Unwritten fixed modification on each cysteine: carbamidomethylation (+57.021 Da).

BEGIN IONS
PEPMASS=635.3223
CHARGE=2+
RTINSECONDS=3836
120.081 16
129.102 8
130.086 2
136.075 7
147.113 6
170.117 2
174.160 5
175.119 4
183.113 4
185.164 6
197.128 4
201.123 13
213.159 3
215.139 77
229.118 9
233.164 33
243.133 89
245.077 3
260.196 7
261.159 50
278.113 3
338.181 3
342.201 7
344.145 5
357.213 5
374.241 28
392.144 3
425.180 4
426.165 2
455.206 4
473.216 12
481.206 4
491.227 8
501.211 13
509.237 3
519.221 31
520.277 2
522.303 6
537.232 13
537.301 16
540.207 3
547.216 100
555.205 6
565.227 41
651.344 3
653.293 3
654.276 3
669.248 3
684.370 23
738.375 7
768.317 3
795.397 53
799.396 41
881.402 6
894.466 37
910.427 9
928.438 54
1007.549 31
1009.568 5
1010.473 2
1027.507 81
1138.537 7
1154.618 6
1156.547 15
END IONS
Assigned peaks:
m/z 120.081: immonium F
m/z 129.102: y1-H2O
m/z 130.086: y1-NH3
m/z 136.075: immonium Y
m/z 147.113: y1
m/z 201.123: internal-EV-CO
m/z 215.139: a2
m/z 229.118: internal-EV
m/z 243.133: b2
m/z 245.077: internal-ED
m/z 260.196: y2
m/z 278.113: internal-YN
m/z 342.201: b3
m/z 344.145: internal-VED
m/z 357.213: y3-NH3
m/z 374.241: y3
m/z 392.144: internal-EDF
m/z 425.180: internal-FYN
m/z 426.165: internal-DFY
m/z 520.277: y4-NH3
m/z 537.301: y4
m/z 540.207: internal-DFYN
m/z 555.205: internal-EDFY
m/z 684.370: y5
m/z 799.396: y6
m/z 910.427: y7-H2O
m/z 928.438: y7
m/z 1010.473: y8-NH3
m/z 1027.507: y8
m/z 1138.537: y9-H2O
m/z 1156.547: y9
Candidate: LEVEDFYNLK [confident, 99%]
Molecular formula: C59H88N12O19; Calculated mass: 1268.6289 Da; Mass error: +0.9 ppm; Matched intensity: 52%; Cleavages seen: 9 of 9; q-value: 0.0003; Source protein: Glucan endo-1,3-beta-D-glucosidase 1 (ENG1, Q5AIR7); Position in protein: 642-651; Species: Candida albicans; Order not fixed by the main ion series: none
Probable second peptide in the scan: IFLVGSEALYR (2+), giving y1 175.119, b2 261.159, y2 338.181, y4 522.303, y5 651.344, y6 738.375, y7 795.397, y8 894.466, y9 1007.549, y10 1154.618

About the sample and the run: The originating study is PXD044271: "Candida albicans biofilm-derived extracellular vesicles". Derived from Candida albicans. Sample details: strain: SC5314; material: biofilm-derived extracellular vesicles; medium: RPMI 1640 with HEPES; time: 48 h biofilm growth. Digestion was done with trypsin. Acquired on Q Exactive HF.